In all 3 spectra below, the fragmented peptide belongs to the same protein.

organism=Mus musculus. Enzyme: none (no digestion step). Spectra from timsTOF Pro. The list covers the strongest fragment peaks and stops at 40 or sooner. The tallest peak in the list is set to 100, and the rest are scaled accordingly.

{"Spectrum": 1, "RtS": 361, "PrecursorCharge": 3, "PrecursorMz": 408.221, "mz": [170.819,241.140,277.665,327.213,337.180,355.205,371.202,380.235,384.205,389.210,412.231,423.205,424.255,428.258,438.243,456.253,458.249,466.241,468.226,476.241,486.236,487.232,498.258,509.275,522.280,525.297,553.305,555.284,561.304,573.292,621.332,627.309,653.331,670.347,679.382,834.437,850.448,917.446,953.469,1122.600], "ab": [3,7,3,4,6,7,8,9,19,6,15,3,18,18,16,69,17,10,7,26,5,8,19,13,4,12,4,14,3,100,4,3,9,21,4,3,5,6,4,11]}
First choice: TPRTPPPSQGKG
Assignment confidence: 99%
Fragment annotation: {"y6": 573.292, "b4": 456.253, "y5": 476.241, "y7": 670.347, "y8(2+)": 384.205, "a4": 428.258, "b4-H2O": 438.243, "y6-H2O": 555.284, "y4-H2O": 371.202, "b3": 355.205, "y4": 389.210, "a3": 327.213, "b5": 553.305, "b8": 834.437, "y11(2+)": 561.304}

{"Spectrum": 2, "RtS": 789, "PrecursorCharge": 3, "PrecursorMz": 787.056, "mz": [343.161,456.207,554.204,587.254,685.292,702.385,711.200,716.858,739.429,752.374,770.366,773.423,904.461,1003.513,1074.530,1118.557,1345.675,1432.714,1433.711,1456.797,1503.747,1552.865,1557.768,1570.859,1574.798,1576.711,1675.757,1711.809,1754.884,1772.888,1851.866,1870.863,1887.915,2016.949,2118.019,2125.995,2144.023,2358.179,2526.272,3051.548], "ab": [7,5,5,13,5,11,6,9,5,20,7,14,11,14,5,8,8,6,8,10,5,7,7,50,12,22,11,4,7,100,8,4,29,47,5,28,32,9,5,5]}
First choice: TIQEDPTAASGGLDVMASQKRPS
Assignment confidence: 99%
Fragment annotation: {"y18": 1772.888, "y20": 2016.949, "y19": 1887.915, "y15(2+)": 752.374, "y7": 773.423, "y16": 1574.798, "y6": 702.385, "y8": 904.461, "y14(2+)": 716.858, "y13": 1345.675, "y14 isotope": 1433.711, "y10": 1118.557, "y16-NH3": 1557.768, "y18-H2O": 1754.884, "internal-GGLD": 343.161, "y14": 1432.714, "y15": 1503.747}

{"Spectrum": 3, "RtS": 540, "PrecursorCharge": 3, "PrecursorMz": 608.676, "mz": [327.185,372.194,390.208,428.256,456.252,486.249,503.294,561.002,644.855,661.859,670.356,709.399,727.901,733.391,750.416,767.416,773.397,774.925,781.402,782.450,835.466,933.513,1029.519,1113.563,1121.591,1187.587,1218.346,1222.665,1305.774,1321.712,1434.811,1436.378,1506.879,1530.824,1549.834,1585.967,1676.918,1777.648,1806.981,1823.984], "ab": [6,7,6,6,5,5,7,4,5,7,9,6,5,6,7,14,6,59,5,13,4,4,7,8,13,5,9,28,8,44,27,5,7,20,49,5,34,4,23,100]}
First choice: FKNIVTPRTPPPSQGKG
Assignment confidence: 99%
Fragment annotation: {"y15(2+)": 774.925, "y13": 1321.712, "y16": 1676.918, "y12": 1222.665, "y14": 1434.811, "y15-H2O": 1530.824, "y8": 767.416, "b14(2+)": 782.450, "y11": 1121.591, "y7": 670.356, "y4-NH3": 372.194, "b4": 503.294, "b3": 390.208, "b13-H2O(2+)": 709.399, "internal-TPRT": 456.252}

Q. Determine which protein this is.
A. Myelin basic protein (Mbp, P04370).

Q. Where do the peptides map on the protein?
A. TIQEDPTAASGGLDVMASQKRPS (119-141), FKNIVTPRTPPPSQGKG (221-237), TPRTPPPSQGKG (226-237).

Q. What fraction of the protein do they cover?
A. 40 of its 250 residues (16%).